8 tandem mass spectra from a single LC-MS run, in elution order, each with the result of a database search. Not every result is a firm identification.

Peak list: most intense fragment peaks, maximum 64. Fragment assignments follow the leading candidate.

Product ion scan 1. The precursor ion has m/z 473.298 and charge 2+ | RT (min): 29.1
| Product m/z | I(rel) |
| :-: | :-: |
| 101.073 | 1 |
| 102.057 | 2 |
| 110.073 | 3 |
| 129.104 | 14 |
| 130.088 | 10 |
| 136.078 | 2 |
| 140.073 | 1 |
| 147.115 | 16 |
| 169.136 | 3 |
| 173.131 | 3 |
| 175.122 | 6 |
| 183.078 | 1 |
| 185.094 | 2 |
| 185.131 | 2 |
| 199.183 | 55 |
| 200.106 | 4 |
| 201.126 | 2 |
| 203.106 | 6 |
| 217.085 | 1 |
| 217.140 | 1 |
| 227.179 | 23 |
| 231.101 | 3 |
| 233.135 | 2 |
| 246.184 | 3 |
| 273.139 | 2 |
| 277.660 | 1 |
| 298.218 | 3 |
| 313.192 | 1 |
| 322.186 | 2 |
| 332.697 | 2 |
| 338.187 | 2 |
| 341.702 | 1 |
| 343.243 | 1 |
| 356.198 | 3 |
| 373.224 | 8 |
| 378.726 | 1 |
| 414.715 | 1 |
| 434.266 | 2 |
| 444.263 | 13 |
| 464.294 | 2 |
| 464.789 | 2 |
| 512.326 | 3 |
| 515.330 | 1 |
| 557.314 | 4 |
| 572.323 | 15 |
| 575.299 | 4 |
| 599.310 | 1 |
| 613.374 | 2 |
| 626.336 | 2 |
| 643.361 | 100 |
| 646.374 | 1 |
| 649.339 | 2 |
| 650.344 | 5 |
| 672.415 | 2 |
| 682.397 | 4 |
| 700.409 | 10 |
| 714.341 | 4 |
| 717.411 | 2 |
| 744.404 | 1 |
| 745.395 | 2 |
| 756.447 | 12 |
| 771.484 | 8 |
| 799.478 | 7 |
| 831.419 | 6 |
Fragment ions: no ion series assigned
Putative peptide: no reliable match

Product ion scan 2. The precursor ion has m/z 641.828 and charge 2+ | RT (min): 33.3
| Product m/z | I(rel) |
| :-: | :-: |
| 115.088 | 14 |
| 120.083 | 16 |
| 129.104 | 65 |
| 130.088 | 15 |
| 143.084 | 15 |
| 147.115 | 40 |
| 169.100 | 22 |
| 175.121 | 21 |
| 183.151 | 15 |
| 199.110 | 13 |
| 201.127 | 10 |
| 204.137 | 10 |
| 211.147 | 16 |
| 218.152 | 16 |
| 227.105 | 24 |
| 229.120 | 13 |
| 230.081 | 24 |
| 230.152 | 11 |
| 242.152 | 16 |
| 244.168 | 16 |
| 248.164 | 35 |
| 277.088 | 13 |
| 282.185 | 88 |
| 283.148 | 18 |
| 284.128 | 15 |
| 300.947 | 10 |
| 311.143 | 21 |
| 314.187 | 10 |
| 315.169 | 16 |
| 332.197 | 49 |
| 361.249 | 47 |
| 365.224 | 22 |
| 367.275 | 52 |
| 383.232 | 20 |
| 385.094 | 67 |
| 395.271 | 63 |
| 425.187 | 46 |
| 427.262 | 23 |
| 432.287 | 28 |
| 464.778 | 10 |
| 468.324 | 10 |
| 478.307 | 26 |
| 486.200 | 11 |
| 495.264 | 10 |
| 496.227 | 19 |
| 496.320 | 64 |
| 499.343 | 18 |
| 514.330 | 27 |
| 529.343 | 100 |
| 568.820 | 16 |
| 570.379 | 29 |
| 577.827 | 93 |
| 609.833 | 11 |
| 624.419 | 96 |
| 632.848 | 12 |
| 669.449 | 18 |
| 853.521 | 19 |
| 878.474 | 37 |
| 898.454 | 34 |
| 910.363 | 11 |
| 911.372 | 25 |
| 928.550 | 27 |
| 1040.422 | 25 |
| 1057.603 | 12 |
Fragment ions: y1-17 (130.088); y1 (147.115); b2 (277.088); y9-17^2+ (495.264); y8 (878.474)
Putative peptide: M[Oxidation]EKPGSYDVLK
Est. probability: 0.90
Other possibilities: none
Mods: oxidation on M1
Share of listed intensity explained: 6%

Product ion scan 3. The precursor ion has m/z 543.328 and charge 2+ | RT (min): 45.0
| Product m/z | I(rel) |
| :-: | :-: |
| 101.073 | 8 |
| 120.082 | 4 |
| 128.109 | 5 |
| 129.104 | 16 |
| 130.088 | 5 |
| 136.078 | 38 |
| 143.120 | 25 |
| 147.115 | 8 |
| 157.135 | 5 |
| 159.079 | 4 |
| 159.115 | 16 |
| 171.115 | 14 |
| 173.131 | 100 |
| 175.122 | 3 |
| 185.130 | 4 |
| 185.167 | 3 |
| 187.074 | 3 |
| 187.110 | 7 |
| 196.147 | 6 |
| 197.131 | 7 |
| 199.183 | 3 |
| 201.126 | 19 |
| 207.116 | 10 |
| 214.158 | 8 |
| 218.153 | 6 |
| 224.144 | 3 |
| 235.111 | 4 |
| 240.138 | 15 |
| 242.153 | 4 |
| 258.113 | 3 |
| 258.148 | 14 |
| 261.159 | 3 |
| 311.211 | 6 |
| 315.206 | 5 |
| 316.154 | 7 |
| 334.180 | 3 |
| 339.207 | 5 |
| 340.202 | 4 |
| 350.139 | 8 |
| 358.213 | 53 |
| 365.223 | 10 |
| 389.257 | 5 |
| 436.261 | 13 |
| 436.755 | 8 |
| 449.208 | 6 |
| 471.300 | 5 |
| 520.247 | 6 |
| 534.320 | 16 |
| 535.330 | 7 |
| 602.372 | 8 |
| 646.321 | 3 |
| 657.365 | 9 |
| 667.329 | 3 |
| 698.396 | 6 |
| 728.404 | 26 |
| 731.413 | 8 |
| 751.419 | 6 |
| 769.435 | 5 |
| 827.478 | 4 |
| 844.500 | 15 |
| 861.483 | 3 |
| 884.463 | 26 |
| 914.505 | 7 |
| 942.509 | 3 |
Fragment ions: a1 (101.073); y1 (175.122); a2 (214.158); b2-18 (224.144); b2 (242.153); y3 (389.257); y4-17 (471.300); p-18^2+ (534.320); y5 (602.372); y6 (731.413); y7-17 (827.478); y7 (844.500)
Putative peptide: QILENVTLR
Est. probability: 0.90
Other possibilities: none
Mods: none
Share of listed intensity explained: 13%
Probably mixed in: TVDAYVAFAK [z=2] - y1 (147.115); b2 (201.126); y2 (218.153); b3 (316.154); y3 (365.223); y4 (436.261); y5 (535.330); y6 (698.396); y7 (769.435); y8 (884.463)

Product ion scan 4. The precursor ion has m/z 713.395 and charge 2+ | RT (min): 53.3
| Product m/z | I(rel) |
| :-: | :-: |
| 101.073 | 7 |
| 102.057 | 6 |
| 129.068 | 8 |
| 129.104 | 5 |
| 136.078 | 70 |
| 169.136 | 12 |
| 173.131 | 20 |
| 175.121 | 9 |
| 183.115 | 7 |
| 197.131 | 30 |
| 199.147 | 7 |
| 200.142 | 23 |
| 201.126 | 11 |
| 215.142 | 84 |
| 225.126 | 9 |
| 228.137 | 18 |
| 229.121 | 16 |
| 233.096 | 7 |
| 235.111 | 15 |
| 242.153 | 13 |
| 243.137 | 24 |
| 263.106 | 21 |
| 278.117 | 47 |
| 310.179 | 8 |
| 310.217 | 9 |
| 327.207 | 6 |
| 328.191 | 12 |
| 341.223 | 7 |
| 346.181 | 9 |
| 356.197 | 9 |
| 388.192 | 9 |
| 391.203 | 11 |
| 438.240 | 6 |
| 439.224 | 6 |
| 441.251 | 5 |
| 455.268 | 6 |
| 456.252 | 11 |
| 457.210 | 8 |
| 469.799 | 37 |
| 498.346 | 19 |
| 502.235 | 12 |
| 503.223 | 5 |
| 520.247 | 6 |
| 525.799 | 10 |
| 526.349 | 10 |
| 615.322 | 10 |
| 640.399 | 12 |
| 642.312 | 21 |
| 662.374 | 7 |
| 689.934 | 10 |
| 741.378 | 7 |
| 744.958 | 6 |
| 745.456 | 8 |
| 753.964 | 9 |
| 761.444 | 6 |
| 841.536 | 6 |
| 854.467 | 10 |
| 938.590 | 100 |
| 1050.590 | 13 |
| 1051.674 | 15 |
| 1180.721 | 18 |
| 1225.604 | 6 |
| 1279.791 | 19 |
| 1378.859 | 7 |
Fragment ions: y1-18 (129.104); a2 (235.111); b2 (263.106); y9^2+ (525.799); y5 (642.312); y6 (741.378); y7 (854.467); y9 (1050.590)
Putative peptide: DFLPVIVPC[Carbamidomethyl]THK
Est. probability: 0.90
Other possibilities: none
Mods: carbamidomethylation on C9
Share of listed intensity explained: 10%
Probably mixed in: EIYNIQVVEIPTNKPIIR [z=3] - y1 (175.121); b2 (243.137); y4 (498.346); b4 (520.247); y7 (841.536); y8 (938.590); y9 (1051.674); y10 (1180.721); y11 (1279.791); y12 (1378.859)

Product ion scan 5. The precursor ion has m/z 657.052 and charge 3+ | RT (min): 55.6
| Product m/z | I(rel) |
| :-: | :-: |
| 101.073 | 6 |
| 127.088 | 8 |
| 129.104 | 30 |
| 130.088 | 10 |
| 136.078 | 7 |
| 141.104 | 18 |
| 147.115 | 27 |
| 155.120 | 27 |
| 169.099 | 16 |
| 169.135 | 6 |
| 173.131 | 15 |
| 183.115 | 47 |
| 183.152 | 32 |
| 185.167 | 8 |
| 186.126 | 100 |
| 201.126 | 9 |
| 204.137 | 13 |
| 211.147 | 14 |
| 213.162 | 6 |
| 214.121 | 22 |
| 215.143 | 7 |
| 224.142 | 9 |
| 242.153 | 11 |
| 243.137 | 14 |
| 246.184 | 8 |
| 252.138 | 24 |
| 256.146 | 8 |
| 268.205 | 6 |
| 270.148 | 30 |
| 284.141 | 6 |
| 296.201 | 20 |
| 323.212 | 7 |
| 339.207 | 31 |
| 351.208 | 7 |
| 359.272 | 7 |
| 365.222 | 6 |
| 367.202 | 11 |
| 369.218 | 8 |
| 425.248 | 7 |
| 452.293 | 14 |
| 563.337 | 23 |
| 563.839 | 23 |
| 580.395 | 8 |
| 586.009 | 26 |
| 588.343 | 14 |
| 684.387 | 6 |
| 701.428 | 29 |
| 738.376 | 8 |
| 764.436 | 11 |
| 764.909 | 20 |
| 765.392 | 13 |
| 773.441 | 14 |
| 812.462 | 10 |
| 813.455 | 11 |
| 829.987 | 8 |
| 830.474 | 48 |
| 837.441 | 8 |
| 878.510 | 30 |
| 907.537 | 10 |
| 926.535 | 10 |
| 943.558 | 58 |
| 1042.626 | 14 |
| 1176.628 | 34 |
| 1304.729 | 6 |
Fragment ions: Imm-Q (101.073); y1-18 (129.104); y1-17 (130.088); Imm-Y (136.078); y1 (147.115); a2 (186.126); y2 (204.137); b2 (214.121); int. PIQ (339.207); y3 (367.202); int. PIQL (452.293); y15^3+ (586.009); y6 (738.376); y13-18^2+ (764.436); y13^2+ (773.441); y14^2+ (829.987); y7 (837.441); y15^2+ (878.510); y10 (1176.628); y11 (1304.729)
Putative peptide: NVPIQLKPEIVEELYGK
Est. probability: 0.90
Other possibilities: none
Mods: none
Share of listed intensity explained: 38%

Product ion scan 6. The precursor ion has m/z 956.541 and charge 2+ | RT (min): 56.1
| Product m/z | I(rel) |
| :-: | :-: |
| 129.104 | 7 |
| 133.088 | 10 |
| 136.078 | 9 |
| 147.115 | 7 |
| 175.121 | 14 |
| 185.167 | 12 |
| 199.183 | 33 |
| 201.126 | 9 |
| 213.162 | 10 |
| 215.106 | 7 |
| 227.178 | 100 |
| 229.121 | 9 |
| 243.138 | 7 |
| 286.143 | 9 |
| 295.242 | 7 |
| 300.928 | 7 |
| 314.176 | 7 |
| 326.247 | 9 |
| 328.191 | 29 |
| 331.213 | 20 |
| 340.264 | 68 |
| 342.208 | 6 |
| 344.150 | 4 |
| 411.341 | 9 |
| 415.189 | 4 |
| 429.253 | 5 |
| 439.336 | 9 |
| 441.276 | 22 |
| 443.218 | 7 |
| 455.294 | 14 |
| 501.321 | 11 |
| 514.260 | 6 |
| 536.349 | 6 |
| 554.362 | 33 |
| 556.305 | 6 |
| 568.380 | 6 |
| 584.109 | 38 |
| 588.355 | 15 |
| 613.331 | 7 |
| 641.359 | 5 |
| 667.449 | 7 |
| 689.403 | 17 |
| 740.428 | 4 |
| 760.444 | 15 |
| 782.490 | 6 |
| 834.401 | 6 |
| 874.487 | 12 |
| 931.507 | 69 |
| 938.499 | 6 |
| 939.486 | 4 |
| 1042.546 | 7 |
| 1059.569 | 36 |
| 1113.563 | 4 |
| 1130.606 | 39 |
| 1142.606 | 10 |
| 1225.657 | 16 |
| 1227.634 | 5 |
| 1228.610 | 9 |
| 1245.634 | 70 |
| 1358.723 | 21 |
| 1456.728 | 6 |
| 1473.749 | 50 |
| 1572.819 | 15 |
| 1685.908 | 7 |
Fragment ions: y1 (175.121); int. LV-28 (185.167); a2 (199.183); int. DI-28 (201.126); int. LV (213.162); int. VD (215.106); b2 (227.178); int. DI (229.121); int. LLV (326.247); int. LVD (328.191); y3 (331.213); b3 (340.264); int. DID (344.150); a4 (411.341); int. DIDA (415.189); b4 (439.336); int. LLVD (441.276); int. VDID (443.218); y5 (501.321); b5-18 (536.349); b5 (554.362); y6 (588.355); b6 (667.449); y7 (689.403); y8 (760.444); y9 (874.487); y10 (931.507); y11-17 (1042.546); y11 (1059.569); y12 (1130.606); y13-18 (1227.634); y13-17 (1228.610); y13 (1245.634); y14 (1358.723); y15-17 (1456.728); y15 (1473.749); y16 (1572.819); y17 (1685.908)
Putative peptide: ILLVDIDAQGNATSGLGVR
Est. probability: 0.99
Other possibilities: none
Mods: none
Share of listed intensity explained: 79%

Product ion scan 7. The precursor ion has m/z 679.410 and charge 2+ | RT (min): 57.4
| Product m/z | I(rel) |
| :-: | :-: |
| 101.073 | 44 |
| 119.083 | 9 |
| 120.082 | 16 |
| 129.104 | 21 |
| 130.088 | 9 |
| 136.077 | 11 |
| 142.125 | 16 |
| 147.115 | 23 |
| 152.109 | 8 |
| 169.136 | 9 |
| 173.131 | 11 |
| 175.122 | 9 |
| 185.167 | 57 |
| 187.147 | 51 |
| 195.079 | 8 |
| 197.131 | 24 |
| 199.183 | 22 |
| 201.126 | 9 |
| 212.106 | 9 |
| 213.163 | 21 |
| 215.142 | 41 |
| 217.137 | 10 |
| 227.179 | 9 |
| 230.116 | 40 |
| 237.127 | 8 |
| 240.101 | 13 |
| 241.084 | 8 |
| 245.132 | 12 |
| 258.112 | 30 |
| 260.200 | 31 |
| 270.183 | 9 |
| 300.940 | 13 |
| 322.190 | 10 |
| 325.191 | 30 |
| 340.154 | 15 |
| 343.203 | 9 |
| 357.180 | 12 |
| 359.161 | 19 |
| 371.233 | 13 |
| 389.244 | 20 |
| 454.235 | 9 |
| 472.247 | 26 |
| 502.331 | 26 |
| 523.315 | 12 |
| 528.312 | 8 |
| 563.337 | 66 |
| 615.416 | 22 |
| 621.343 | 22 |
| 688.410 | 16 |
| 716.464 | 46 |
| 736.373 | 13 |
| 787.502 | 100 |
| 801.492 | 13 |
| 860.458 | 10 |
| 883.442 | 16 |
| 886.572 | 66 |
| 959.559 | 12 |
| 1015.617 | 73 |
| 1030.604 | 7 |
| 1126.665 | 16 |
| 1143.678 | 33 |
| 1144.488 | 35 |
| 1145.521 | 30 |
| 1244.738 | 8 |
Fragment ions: Imm-Q (101.073); y1-18 (129.104); y1-17 (130.088); y1 (147.115); a2 (187.147); b2-18 (197.131); int. LL-28 (199.183); int. TQ-18 (212.106); b2 (215.142); int. LL (227.179); int. TQ (230.116); int. QE-18 (240.101); int. QE (258.112); y2 (260.200); b3-18 (325.191); b3 (343.203); int. QEV (357.180); int. TQE (359.161); y3-18 (371.233); y3 (389.244); b4-18 (454.235); b4 (472.247); y4 (502.331); y10-18^2+ (563.337); y5 (615.416); y6 (716.464); y7 (787.502); y8 (886.572); y9 (1015.617); y10 (1143.678)
Putative peptide: LTQEVATLLELK
Est. probability: 0.99
Other possibilities: none
Mods: none
Share of listed intensity explained: 66%

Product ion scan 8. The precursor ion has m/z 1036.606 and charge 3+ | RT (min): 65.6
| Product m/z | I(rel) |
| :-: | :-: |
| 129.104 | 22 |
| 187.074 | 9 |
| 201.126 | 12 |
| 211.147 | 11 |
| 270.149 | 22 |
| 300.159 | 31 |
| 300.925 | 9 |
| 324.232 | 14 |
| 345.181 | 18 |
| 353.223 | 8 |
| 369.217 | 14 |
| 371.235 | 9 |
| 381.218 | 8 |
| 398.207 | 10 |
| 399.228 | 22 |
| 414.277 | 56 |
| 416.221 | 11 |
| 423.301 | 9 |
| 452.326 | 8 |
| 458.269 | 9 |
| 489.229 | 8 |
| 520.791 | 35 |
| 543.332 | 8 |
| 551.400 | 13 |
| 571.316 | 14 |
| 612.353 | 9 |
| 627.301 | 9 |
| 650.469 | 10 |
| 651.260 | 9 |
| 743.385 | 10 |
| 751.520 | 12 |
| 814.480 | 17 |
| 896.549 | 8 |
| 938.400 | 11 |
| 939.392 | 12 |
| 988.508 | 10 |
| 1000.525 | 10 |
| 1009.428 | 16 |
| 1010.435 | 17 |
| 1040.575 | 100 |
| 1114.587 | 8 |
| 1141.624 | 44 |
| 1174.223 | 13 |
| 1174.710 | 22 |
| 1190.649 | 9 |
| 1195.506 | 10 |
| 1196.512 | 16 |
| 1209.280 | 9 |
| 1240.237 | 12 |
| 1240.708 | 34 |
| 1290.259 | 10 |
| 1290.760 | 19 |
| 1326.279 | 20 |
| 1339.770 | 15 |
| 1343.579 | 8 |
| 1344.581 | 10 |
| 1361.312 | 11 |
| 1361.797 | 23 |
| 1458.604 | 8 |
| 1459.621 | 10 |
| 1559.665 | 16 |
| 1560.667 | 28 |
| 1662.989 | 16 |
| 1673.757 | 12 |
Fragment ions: y1-18 (129.104); b2 (201.126); b3-18 (270.149); int. PII (324.232); int. SSVA (345.181); b4-18 (369.217); int. GSLL (371.235); y8-17^2+ (399.228); y4 (414.277); int. PIIV (423.301); int. KPII (452.326); b5 (458.269); y10^2+ (520.791); y11^2+ (571.316); b8-18 (743.385); y8 (814.480); b11-18 (1000.525); y10 (1040.575); y11 (1141.624); y25^2+ (1290.259); y25^2+ M+1 (1290.760); y13 (1339.770); y16 (1662.989)
Putative peptide: ISSVAATMGSLLSVKPIIVVTPEGTLEPVAK
Est. probability: 0.90
Other possibilities: none
Mods: none
Share of listed intensity explained: 49%

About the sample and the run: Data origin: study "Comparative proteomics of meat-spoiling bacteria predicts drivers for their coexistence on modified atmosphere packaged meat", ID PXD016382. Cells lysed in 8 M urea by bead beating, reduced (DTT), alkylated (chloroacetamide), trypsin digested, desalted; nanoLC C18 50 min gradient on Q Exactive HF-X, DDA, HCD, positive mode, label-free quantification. Sample conditions: material: bacterial cells; medium: meat simulation medium; time: exponential growth phase. Digestion protease: trypsin. Tandem mass spectra were obtained on Q Exactive HF-X by means of HCD fragmentation.